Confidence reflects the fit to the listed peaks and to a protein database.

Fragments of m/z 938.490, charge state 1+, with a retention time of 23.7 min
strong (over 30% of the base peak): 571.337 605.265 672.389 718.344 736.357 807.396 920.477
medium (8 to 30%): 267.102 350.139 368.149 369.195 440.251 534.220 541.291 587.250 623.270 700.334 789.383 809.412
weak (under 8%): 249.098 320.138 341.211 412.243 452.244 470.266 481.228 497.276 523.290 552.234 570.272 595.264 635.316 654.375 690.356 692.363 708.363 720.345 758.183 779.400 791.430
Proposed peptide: EHTPSALAI
Confidence: 99%
PTMs: none
Elemental formula: C41H67N11O14
Share of listed intensity explained: 78%
Backbone bonds with an ion: 7 of 8
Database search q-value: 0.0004
Protein match: Fructose-bisphosphate aldolase A (ALDOA, P04075)
Residues: 156-164
Organism: Homo sapiens
Residues the ladder does not order: P4-S5
Peak labels:
- 267.102: b2
- 368.149: b3
- 440.251: int PSALA
- 534.220: b5-18
- 552.234: b5
- 571.337: y6
- 605.265: b6-18
- 623.270: b6
- 654.375: y7-18
- 672.389: y7
- 708.363: a7
- 718.344: b7-18
- 736.357: b7
- 779.400: a8
- 789.383: b8-18
- 791.430: y8-18
- 807.396: b8
- 809.412: y8
- 920.477: precursor-18

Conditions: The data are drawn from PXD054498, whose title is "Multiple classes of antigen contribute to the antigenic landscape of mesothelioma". Derived from Homo sapiens. Conditions of this sample: material: pleural effusion cells; clinical group: epithelioid malignant pleural mesothelioma; extract: HLA class I peptides (W6/32 immunoprecipitation). A protease was not used on the sample before the peptides were measured. The measurements were made on Bruker Daltonics timsTOF series.